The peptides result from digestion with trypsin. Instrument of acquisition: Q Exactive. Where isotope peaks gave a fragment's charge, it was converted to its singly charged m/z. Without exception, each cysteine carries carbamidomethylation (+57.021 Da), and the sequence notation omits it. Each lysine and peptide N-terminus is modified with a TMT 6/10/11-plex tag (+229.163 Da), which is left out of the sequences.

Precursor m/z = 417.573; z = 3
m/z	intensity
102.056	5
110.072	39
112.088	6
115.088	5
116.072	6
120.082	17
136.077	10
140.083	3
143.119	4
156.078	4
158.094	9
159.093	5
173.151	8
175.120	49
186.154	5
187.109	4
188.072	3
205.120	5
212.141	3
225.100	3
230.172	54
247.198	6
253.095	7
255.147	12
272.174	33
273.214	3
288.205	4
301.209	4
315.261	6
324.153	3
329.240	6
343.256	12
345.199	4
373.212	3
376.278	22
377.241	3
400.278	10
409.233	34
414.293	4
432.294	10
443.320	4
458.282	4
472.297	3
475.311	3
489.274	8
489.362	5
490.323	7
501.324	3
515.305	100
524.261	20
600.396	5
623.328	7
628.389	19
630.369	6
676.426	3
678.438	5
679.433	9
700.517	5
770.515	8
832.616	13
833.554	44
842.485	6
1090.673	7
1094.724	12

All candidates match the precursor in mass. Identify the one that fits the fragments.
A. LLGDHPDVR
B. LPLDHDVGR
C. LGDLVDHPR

Candidate C, LGDLVDHPR. Count the b and y ions that match: 5 for A, 2 for B and 11 for C.

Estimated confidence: 0.99
Peak identities:
  110.072 immonium H
  112.088 immonium R-NH3
  158.094 y1-NH3
  175.120 y1
  205.120 y3 2+
  225.100 internal-DH-CO
  230.172 tag ion
  253.095 internal-DH
  255.147 y2-NH3
  272.174 y2
  315.261 a1
  343.256 b1
  400.278 b2
  409.233 y3
  515.305 b3
  524.261 y4
  600.396 a4
  623.328 y5
  628.389 b4
  842.485 b6